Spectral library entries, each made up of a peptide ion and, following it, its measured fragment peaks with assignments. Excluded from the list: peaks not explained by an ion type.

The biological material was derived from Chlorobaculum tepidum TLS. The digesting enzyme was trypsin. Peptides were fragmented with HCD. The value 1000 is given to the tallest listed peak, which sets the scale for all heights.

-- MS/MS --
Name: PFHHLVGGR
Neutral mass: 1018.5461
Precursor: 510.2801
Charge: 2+
|No.|m/z (Th)|INTENSITY|annotation|
|-----|-----|-----|-----|
|1|217.134|124|a2|
|2|245.125|117|b2|
|3|289.162|97|y3|
|4|319.690|331|y6 2+|
|5|382.187|259|b3|
|6|461.753|163|y8 2+|
|7|501.314|641|y5|
|8|638.373|1000|y6|
|9|775.432|343|y7|
Reliability: very strong, 99%

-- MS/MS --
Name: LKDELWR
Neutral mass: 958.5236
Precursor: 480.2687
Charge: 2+
|No.|m/z (Th)|INTENSITY|annotation|
|-----|-----|-----|-----|
|1|344.172|52|y2-NH3|
|2|358.161|53|internal DEL|
|3|361.198|43|y2|
|4|415.214|135|y6-NH3 2+|
|5|423.727|169|y6 2+|
|6|474.282|104|y3|
|7|585.314|46|y4-H2O|
|8|603.324|246|y4|
|9|718.351|1000|y5|
|10|846.448|200|y6|
Reliability: very strong, 99%